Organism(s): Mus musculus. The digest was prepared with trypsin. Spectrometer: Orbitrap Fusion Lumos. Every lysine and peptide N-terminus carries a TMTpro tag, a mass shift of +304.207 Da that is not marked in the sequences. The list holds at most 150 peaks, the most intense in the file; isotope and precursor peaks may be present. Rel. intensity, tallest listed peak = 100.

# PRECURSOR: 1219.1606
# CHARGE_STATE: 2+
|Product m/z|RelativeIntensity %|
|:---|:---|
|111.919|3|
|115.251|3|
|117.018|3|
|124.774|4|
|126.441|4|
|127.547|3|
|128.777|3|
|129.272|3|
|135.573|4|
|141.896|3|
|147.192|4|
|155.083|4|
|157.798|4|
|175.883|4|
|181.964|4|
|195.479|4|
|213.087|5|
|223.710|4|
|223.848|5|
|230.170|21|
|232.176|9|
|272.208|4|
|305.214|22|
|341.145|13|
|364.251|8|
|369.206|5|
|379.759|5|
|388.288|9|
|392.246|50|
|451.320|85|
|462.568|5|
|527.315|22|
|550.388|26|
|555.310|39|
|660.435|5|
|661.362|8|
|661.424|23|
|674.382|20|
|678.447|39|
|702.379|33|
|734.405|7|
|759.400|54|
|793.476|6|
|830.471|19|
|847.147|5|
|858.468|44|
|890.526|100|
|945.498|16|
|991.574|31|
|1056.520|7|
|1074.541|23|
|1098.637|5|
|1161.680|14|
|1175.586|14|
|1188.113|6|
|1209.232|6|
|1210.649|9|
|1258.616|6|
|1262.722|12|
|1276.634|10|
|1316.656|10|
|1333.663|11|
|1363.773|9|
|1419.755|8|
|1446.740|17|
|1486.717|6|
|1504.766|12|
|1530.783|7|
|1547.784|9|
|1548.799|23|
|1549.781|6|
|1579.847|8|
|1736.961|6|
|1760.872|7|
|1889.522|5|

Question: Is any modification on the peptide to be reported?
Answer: No, there is none to report.

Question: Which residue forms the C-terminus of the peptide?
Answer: K = lysine.

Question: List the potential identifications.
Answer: SYFGVSETTGLTPDQVK (very strong)

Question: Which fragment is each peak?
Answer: 451.32 [y1]; 550.39 [y2]; 678.45 [y3]; 793.48 [y4]; 890.53 [y5]; 991.57 [y6]; 1161.68 [y8]; 1262.72 [y9]; 1363.77 [y10]; 1579.85 [y12]; 392.25 [b1]; 555.31 [b2]; 702.38 [b3]; 759.40 [b4]; 858.47 [b5]; 945.50 [b6]; 1074.54 [b7]; 1175.59 [b8]; 1276.63 [b9]; 1333.66 [b10]; 1446.74 [b11]; 1547.78 [b12]; 660.44 [y3-H2O]; 661.42 [y3-NH3]; 1258.62 [b9-H2O]; 364.25 [a1]; 527.32 [a2]; 674.38 [a3]; 830.47 [a5]; 1210.65 [p-NH3++]; 213.09 [internal PD]; 341.15 [internal PDQ]; 305.21 [cleaved tag]

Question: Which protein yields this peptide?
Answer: Sarcoplasmic/endoplasmic reticulum calcium ATPase 1 (Atp2a1, Q8R429), residues 14 to 30.

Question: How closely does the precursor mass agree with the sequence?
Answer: The m/z should be 1219.1590 in theory, so the error is +1.4 ppm.

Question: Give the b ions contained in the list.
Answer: b1, b2, b3, b4, b5, b6, b7, b8, b9, b10, b11 and b12.

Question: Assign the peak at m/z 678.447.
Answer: The peak at m/z 678.447 comes from y3, that is, the last 3 residues (QVK), charge 1+.